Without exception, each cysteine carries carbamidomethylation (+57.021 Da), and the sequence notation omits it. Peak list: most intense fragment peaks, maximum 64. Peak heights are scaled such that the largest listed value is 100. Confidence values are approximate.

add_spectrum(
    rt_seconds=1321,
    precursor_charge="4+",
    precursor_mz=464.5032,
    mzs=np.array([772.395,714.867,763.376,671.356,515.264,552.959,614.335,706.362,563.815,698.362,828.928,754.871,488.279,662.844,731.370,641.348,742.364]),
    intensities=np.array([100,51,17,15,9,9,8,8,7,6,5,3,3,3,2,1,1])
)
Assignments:
641.348,y5
698.362,y6
563.815,y10^2
614.335,y11^2
671.356,y12^2
714.867,y13^2
772.395,y14^2
828.928,y15^2
552.959,y15^3
515.264,b10^2
662.844,y12-17^2
706.362,y13-17^2
763.376,y14-18^2
Sequences that fit: {"VVIDSNTGRSKGYGFVR": "near certain, 99%"}
Share of listed intensity explained: 96%; Bond coverage: 9 of 16; Residues whose order the peaks leave open: G8-S10, Y13-R17

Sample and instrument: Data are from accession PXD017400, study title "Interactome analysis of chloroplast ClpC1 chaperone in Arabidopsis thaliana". Sample source (organism): Arabidopsis thaliana. The sample: material: rosette leaf, StrepTactin affinity eluate. Cleavage enzyme: trypsin. Analysis was carried out on Q Exactive.